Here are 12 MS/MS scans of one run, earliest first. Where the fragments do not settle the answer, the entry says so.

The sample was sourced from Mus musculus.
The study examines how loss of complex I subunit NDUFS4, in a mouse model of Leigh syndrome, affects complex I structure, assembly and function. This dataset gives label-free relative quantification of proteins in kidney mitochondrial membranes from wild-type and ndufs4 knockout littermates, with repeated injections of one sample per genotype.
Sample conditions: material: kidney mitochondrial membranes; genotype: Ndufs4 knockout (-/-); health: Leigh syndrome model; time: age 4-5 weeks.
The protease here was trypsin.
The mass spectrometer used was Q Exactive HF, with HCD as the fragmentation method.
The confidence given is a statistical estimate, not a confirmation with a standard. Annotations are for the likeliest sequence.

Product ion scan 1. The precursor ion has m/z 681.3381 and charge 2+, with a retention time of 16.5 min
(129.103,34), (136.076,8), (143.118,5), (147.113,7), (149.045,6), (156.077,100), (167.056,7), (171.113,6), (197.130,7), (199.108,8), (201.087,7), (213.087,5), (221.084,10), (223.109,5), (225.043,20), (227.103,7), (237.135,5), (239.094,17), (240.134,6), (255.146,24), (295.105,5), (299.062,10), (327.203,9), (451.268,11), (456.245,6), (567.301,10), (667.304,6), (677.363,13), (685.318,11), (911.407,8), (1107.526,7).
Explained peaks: 156.077 [y1], 171.113 [internal-PT-CO], 197.130 [internal-PV], 199.108 [internal-PT], 213.087 [internal-DP], 227.103 [internal-EP], 237.135 [y2-H2O], 255.146 [y2], 327.203 [internal-PTK], 451.268 [y4], 456.245 [internal-PTKE], 667.304 [b7-H2O], 677.363 [y6], 685.318 [b7], 911.407 [b9], 1107.526 [b11]
Sequence: GGDPTKEPEPVVH (80%)

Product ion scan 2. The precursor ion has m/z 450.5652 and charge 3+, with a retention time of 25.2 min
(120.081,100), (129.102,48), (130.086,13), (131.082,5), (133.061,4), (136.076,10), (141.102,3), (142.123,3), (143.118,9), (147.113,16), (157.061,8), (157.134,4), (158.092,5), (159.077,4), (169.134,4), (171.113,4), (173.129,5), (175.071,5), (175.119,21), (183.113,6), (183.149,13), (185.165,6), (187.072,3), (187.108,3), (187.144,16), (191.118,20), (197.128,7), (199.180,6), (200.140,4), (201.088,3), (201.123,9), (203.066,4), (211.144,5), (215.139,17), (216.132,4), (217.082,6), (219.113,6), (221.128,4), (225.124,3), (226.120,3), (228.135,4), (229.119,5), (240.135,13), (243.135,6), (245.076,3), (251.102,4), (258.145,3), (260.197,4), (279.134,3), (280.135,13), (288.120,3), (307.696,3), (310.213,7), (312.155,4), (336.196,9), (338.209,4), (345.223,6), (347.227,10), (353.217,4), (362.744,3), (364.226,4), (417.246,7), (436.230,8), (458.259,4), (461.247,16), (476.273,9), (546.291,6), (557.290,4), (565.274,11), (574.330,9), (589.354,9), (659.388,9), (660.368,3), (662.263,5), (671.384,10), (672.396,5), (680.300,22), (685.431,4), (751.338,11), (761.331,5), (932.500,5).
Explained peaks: 129.102 [y1-H2O], 130.086 [y1-NH3], 147.113 [y1], 175.071 [a2], 201.088 [b4-NH3^2+], 203.066 [b2], 260.197 [y2], 347.227 [y3], 458.259 [y4-H2O], 476.273 [y4], 589.354 [y5], 662.263 [b6], 761.331 [b7], 932.500 [y8]
Sequence: SDSKEDVIESIK (90%)
Formula: C56H96N14O24; Mass error: +1.2 ppm; Explained intensity: 20%; Protein match: Low-density lipoprotein receptor-related protein 2 (Lrp2, A2ARV4); Protein positions: 4249-4260; Species: Mus musculus

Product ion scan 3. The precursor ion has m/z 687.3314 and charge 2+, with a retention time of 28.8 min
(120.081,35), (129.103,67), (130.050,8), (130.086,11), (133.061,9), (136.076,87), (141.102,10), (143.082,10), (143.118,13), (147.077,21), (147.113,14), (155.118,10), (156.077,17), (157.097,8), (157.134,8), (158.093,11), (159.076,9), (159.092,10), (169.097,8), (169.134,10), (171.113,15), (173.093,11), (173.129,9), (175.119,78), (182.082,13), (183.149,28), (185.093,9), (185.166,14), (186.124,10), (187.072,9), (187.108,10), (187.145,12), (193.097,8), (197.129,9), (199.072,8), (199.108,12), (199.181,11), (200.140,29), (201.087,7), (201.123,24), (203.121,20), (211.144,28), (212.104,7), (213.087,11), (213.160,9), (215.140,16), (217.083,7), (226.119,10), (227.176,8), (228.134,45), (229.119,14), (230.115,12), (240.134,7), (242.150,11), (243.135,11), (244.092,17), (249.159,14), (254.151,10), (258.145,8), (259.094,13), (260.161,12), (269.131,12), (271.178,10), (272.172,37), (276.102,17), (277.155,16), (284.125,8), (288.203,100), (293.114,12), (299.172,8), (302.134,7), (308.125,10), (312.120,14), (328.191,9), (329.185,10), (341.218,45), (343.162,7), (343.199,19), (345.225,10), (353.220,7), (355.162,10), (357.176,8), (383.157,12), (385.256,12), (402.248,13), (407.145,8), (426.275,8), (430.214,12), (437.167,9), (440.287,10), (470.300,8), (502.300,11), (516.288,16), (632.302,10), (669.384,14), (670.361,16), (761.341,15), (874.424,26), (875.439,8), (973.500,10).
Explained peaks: 158.093 [y1-NH3], 175.119 [y1], 259.094 [b2], 302.134 [a3], 312.120 [b3-H2O], 383.157 [b4-H2O], 632.302 [y6], 761.341 [y7], 874.424 [y8], 973.500 [y9]
Sequence: EEAAVLEAGEEAR (85%)
Formula: C56H92N16O24; Mass error: +0.9 ppm; Explained intensity: 12%; Protein match: Myosin-14 (Myh14, Q6URW6); Protein positions: 1403-1415; Species: Mus musculus

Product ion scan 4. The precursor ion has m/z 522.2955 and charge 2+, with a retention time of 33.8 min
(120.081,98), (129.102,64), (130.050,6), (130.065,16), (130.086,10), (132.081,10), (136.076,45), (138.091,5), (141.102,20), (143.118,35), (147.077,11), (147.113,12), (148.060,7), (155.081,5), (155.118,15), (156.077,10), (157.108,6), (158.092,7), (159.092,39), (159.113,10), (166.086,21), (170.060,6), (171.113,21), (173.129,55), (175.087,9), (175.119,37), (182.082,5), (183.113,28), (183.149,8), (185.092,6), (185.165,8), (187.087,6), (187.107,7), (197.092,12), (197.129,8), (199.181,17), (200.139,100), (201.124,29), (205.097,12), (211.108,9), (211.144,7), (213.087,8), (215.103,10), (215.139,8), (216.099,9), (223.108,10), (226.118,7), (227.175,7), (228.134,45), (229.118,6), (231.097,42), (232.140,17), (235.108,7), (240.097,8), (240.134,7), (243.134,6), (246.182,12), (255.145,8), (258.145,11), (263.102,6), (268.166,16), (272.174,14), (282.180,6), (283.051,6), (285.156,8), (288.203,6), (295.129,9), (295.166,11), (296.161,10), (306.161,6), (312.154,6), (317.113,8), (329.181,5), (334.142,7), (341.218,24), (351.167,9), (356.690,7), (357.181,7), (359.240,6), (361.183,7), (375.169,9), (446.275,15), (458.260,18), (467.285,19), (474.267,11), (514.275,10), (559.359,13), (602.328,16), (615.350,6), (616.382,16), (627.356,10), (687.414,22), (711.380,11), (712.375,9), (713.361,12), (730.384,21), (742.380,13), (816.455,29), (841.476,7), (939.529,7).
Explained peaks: 157.108 [y1-H2O], 158.092 [y1-NH3], 175.119 [y1], 200.139 [a2], 211.108 [b2-NH3], 228.134 [b2], 288.203 [y2], 329.181 [a3], 357.181 [b3], 359.240 [y3], 446.275 [y4], 559.359 [y5], 687.414 [y6], 816.455 [y7]
Sequence: NLEQLSAIR (99%)
Formula: C44H78N14O15; Mass error: -0.6 ppm; Explained intensity: 20%; Protein match: Spectrin beta chain, non-erythrocytic 1 (Sptbn1, Q62261); Protein positions: 728-736; Species: Mus musculus

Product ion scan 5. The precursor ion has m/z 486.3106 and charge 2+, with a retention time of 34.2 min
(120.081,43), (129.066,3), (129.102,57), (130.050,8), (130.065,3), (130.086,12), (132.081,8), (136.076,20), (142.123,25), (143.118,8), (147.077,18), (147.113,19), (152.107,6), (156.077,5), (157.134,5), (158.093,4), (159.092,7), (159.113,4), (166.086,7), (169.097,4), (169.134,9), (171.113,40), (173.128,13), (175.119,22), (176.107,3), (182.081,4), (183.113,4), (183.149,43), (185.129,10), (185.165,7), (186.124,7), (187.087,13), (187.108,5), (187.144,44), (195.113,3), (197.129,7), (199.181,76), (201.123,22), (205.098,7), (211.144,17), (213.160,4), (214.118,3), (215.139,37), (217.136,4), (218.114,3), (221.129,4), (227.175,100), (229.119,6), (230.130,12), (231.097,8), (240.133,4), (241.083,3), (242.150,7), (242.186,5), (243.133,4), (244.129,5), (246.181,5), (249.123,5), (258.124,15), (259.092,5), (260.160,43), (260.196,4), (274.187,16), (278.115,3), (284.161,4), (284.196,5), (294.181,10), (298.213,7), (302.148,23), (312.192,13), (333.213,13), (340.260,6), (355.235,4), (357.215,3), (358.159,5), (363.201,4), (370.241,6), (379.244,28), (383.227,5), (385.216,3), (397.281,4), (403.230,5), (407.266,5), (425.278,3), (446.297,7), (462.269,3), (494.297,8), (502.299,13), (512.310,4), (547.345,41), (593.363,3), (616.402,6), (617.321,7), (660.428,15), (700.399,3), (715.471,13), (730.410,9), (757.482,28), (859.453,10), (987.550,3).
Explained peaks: 129.102 [y1-H2O], 130.086 [y1-NH3], 147.113 [y1], 187.144 [a2], 197.129 [b2-H2O], 215.139 [b2], 246.181 [y2], 284.196 [a3], 294.181 [b3-H2O], 312.192 [b3], 333.213 [y3], 370.241 [y7-H2O^2+], 379.244 [y7^2+], 397.281 [a4], 407.266 [b4-H2O], 425.278 [b4], 446.297 [y4], 512.310 [internal-PITIS], 547.345 [y5], 660.428 [y6], 757.482 [y7]
Sequence: ITPITISVK (99%)
Formula: C45H82N10O13; Mass error: +0.4 ppm; Explained intensity: 29%; Protein match: Acetyl-CoA acetyltransferase, mitochondrial (Acat1, Q8QZT1); Protein positions: 232-240; Species: Mus musculus

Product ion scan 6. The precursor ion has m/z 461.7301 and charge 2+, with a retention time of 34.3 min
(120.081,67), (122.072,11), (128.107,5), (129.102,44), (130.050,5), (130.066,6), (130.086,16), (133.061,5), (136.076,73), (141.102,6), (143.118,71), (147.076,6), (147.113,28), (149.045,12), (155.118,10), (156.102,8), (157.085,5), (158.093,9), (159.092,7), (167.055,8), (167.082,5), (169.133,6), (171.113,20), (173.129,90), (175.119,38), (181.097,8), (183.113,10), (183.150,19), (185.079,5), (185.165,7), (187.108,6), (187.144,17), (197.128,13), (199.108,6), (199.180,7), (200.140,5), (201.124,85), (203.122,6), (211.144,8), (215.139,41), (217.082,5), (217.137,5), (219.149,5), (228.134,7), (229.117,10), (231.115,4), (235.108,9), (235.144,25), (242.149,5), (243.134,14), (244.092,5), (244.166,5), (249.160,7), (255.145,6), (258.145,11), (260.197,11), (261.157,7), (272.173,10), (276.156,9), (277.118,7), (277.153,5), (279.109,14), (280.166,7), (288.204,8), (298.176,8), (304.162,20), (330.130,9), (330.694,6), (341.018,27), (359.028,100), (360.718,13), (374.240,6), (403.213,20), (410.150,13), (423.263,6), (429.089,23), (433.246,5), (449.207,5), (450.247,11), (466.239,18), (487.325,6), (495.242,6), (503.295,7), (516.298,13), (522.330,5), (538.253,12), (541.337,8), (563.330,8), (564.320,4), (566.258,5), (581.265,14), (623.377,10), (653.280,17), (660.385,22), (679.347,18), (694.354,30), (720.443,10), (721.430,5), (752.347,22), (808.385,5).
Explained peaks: 120.081 [imm F], 129.102 [y1-H2O], 130.086 [y1-NH3], 143.118 [a2], 147.113 [y1], 171.113 [b2], 258.145 [y2-H2O], 276.156 [y2], 538.253 [y4], 653.280 [y5], 752.347 [y6]
Sequence: GLVDDFEK (80%)

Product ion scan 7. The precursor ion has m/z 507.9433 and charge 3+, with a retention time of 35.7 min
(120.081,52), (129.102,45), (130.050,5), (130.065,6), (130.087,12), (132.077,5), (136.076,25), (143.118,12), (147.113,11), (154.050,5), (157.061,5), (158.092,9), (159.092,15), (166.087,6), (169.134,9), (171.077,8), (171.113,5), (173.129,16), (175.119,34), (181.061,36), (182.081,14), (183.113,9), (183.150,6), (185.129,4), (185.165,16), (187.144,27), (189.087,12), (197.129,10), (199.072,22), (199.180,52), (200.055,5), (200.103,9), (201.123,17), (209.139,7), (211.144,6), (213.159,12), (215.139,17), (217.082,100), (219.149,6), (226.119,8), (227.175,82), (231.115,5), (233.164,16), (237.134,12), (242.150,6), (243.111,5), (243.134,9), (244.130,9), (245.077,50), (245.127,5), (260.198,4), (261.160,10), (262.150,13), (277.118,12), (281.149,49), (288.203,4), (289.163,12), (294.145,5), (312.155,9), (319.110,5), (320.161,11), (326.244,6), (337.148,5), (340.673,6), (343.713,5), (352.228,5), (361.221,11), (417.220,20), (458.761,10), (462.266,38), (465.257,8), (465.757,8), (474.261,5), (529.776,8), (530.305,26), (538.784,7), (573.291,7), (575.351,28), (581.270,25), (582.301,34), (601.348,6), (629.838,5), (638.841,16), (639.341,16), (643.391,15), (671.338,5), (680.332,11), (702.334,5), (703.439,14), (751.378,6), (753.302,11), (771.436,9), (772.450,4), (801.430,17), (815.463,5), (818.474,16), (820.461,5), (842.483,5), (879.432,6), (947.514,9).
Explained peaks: 158.092 [y1-NH3], 175.119 [y1], 209.139 [a2], 237.134 [b2], 289.163 [y3], 340.673 [b6^2+], 417.220 [y4], 530.305 [y5], 581.270 [b5], 643.391 [y6], 680.332 [b6], 751.378 [b7], 842.483 [y8], 879.432 [b8]
Sequence: HVTNEVAQLIQGGR (90%)
Formula: C64H108N22O21; Mass error: +1.4 ppm; Explained intensity: 13%; Protein match: Mitochondrial pyruvate carrier 1 (Mpc1, P63030); Protein positions: 84-97; Species: Mus musculus

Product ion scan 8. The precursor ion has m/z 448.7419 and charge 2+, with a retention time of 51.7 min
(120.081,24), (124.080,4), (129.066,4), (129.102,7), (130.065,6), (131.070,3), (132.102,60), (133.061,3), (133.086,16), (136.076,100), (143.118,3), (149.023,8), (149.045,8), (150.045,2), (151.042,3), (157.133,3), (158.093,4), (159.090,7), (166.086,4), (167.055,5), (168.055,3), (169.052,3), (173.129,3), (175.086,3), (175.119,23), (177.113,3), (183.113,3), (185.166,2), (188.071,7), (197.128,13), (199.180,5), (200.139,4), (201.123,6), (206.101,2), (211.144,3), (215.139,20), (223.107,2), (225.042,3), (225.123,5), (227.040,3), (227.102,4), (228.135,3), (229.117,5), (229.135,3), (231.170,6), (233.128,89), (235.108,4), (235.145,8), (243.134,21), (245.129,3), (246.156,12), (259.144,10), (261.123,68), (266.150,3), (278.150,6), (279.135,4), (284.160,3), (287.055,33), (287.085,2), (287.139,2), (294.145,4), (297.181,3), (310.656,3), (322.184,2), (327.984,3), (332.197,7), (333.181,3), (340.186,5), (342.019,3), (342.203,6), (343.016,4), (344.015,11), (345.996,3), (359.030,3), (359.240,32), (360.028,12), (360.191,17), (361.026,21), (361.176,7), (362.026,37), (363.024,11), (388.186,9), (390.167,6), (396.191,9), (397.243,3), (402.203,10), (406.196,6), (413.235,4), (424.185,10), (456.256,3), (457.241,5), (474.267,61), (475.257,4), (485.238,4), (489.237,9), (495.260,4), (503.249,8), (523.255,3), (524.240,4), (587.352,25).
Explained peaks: 132.102 [y1], 136.076 [imm Y], 215.139 [a2], 225.123 [b2-H2O], 231.170 [y2], 243.134 [b2], 360.191 [internal-PYV], 388.186 [b3-H2O], 406.196 [b3], 424.185 [internal-YPY], 475.257 [a4], 485.238 [b4-H2O], 503.249 [b4], 523.255 [internal-YPYV]
Sequence: EIYPYVI (35%)

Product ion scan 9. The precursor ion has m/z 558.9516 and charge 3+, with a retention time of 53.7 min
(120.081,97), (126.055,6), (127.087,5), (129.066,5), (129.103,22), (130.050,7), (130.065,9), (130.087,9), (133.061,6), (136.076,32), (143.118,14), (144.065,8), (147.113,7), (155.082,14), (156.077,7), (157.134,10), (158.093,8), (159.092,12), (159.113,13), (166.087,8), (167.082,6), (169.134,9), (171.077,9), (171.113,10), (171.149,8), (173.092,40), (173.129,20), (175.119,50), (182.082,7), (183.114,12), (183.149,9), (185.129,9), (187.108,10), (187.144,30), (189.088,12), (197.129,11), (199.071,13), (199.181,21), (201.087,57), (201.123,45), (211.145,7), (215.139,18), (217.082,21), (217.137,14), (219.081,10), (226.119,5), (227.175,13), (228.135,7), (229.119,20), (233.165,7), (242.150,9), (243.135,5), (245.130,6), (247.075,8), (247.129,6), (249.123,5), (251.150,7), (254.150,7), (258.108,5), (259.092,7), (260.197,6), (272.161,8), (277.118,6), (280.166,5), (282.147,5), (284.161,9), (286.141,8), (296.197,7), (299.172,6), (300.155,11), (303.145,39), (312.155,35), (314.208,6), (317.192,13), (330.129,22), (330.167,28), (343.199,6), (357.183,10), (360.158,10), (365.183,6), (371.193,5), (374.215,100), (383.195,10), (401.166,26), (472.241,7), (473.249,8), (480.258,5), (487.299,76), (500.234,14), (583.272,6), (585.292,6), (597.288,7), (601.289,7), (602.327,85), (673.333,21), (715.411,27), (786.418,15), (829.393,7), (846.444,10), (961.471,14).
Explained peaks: 158.093 [y1-NH3], 173.092 [a2], 175.119 [y1], 201.087 [b2], 242.150 [internal-LGA], 254.150 [internal-AVT-H2O], 272.161 [internal-AVT], 282.147 [internal-EAV-H2O], 286.141 [internal-DLG], 296.197 [internal-VTL-H2O], 300.155 [internal-EAV], 312.155 [internal-TLD-H2O], 314.208 [internal-VTL], 317.192 [y3], 330.129 [b3], 330.167 [internal-TLD], 357.183 [y4-NH3], 360.158 [internal-LDM], 374.215 [y4], 401.166 [b4], 472.241 [y9-H2O^2+], 487.299 [y5], 500.234 [b5], 583.272 [b6-H2O], 585.292 [y6-NH3], 601.289 [b6], 602.327 [y6], 715.411 [y7], 829.393 [b8], 846.444 [y8], 961.471 [y9]
Sequence: AEEAVTLDMLDLGAAR (99%)
Formula: C70H119N19O26S; Mass error: +2.1 ppm; Explained intensity: 46%; Protein match: ATP synthase F(1) complex subunit delta, mitochondrial (Atp5f1d, Q9D3D9); Protein positions: 116-131; Species: Mus musculus

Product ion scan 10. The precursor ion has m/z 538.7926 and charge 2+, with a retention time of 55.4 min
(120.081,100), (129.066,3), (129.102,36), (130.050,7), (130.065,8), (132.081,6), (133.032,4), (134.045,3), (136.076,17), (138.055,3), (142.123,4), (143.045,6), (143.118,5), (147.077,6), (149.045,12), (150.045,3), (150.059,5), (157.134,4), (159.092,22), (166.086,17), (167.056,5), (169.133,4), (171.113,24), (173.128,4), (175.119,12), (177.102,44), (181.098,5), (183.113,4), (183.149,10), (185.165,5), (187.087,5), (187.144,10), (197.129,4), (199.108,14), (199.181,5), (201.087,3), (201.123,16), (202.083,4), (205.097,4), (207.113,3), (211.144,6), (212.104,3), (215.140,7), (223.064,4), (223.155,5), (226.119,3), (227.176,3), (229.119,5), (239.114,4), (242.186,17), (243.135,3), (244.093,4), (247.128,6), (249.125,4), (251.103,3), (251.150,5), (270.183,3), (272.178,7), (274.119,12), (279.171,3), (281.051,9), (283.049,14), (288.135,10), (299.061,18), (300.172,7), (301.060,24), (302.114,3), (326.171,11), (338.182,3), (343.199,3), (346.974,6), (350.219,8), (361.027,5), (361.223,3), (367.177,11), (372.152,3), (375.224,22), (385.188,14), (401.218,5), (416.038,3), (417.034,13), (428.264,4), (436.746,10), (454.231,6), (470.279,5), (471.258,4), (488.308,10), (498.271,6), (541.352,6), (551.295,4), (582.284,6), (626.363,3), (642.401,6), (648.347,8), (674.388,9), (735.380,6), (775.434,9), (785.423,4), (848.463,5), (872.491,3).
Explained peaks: 120.081 [imm F], 134.045 [y1], 159.092 [imm W], 177.102 [a2], 187.087 [b2-H2O], 205.097 [b2], 229.119 [y2-H2O], 247.128 [y2], 375.224 [y3], 385.188 [b4-H2O], 401.218 [internal-TWL], 428.264 [internal-WLK], 436.746 [y7^2+], 488.308 [y4], 498.271 [internal-PTWL], 541.352 [internal-WLKL], 626.363 [internal-PTWLK], 674.388 [y5], 775.434 [y6], 872.491 [y7]
Sequence: GFPTWLKLD (95%)
Formula: C53H77N11O13; Mass error: +0.4 ppm; Explained intensity: 33%; Protein match: Ezrin (Ezr, P26040); Protein positions: 54-62; Species: Mus musculus

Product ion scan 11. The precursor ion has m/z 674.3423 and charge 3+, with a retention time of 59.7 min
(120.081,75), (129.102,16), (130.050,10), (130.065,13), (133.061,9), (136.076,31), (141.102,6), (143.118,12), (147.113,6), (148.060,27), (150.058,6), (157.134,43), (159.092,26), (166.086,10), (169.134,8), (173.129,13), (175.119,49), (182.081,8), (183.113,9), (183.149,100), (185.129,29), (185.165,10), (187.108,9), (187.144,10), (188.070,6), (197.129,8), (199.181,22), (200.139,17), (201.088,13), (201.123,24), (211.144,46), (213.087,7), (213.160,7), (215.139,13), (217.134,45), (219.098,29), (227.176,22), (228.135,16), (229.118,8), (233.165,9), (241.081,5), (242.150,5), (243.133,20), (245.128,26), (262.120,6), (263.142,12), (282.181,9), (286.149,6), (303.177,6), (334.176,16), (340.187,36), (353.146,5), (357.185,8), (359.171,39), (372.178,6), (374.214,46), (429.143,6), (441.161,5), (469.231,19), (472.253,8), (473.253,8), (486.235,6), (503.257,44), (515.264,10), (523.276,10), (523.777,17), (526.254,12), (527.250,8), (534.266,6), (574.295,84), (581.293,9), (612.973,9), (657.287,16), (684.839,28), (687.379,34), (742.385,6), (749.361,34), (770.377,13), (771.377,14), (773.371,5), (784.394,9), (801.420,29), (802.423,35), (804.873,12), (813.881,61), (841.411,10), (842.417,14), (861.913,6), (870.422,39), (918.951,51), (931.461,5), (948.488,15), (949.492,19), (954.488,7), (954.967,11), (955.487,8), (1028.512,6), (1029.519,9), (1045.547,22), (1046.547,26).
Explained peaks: none made
Sequence: unidentified

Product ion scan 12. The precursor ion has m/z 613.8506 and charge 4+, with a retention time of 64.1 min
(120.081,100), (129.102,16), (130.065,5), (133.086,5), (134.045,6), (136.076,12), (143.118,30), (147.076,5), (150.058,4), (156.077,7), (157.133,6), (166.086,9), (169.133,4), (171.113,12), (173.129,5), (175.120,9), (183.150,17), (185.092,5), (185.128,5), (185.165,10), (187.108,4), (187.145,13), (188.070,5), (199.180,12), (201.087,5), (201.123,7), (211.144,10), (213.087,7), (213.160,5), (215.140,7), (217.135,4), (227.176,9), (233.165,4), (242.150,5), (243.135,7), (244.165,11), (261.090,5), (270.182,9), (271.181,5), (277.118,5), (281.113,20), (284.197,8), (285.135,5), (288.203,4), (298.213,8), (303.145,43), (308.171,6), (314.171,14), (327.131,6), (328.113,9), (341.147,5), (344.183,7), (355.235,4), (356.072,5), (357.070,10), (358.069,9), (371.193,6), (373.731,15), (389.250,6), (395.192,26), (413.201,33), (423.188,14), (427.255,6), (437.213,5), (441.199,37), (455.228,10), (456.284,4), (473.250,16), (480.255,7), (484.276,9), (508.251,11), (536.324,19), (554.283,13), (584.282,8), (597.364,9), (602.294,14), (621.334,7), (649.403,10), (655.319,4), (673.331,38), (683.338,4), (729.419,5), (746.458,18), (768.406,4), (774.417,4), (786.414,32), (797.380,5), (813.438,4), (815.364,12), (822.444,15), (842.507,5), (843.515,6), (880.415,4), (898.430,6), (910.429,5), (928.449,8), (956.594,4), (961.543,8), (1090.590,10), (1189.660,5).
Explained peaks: 120.081 [imm F], 143.118 [a2], 171.113 [b2], 175.120 [y1], 284.197 [b3], 288.203 [y2], 298.213 [internal-ALL], 314.171 [internal-IEA], 327.131 [internal-PDGG], 373.731 [y6^2+], 389.250 [y3], 427.255 [internal-IIEA], 455.228 [internal-PDGGK], 456.284 [a5], 484.276 [b5], 536.324 [y4], 597.364 [b6], 649.403 [y5], 746.458 [y6], 813.438 [y16-H2O^2+], 822.444 [y16^2+], 961.543 [y9], 1090.590 [y10], 1189.660 [y11]
Sequence: GIIEALLVPDGGKVEGGTPLFTLR (99%)
Formula: C112H186N28O33; Mass error: -0.2 ppm; Explained intensity: 32%; Protein match: Dihydrolipoyllysine-residue succinyltransferase component of 2-oxoglutarate dehydrogenase complex, mitochondrial (Dlst, Q9D2G2); Protein positions: 122-145; Species: Mus musculus